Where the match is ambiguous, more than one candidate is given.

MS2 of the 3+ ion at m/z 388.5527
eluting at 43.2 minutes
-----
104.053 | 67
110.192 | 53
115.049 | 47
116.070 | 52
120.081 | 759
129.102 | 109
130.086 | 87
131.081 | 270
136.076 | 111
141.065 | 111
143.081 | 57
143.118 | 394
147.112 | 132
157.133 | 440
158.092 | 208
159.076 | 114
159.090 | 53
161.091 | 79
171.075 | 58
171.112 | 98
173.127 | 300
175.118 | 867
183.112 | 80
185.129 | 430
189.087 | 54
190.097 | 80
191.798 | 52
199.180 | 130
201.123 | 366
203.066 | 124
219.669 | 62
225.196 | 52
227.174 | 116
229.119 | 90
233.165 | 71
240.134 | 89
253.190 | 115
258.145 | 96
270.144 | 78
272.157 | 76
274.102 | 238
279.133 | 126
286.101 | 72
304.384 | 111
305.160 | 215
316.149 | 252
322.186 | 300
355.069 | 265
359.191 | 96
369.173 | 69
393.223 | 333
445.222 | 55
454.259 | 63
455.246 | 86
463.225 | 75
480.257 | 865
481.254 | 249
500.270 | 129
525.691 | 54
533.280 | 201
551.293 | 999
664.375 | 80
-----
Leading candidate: LASDLLASAFR
Confidence: confident, 99%
Alternative assignments: -
Mods: none; Elemental formula: C52H86N14O16; Theoretical neutral mass: 1162.6346 Da; Mass error: +1.4 ppm; Intensity explained: 70%; Backbone bonds with an ion: 8 of 10; Protein: Uncharacterized protein (PCOR1329_LOCUS21563, A0ABN9RKE2); Residues: 239-249; Neutral mass: 1162.636 Da; Order not shown by the fragments: L1-A2, D4-L5
Fragment annotation: 175.118 (y1 +R); 322.186 (y2 +F); 393.223 (y3 +A); 480.257 (y4 +S); 551.293 (y5 +A); 664.375 (y6 +L); 185.129 (b2 +LA); 272.157 (b3 +S); 500.270 (b5 +DL); 158.092 (y1-NH3); 305.160 (y2-NH3); 463.225 (y4-NH3); 533.280 (y5-H2O); 481.254 (y9-H2O^2); 369.173 (b4-H2O); 157.133 (a2); 131.081 (int AS-CO); 141.065 (int AS-H2O); 159.076 (int AS); 199.180 (int LL-CO); 201.123 (int DL-CO); 203.066 (int SD); 227.174 (int LL); 229.119 (int DL); 274.102 (int ASD); 316.149 (int SDL); 120.081 (imm F)

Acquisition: The material is from Prorocentrum donghaiense. The sample: material: cells (field phytoplankton); setting: coastal sea, dinoflagellate bloom area; extract: tryptic peptides, high-pH reversed-phase fraction. The proteins were cleaved with trypsin. The measurements used Q Exactive HF as the mass spectrometer and HCD for fragmentation.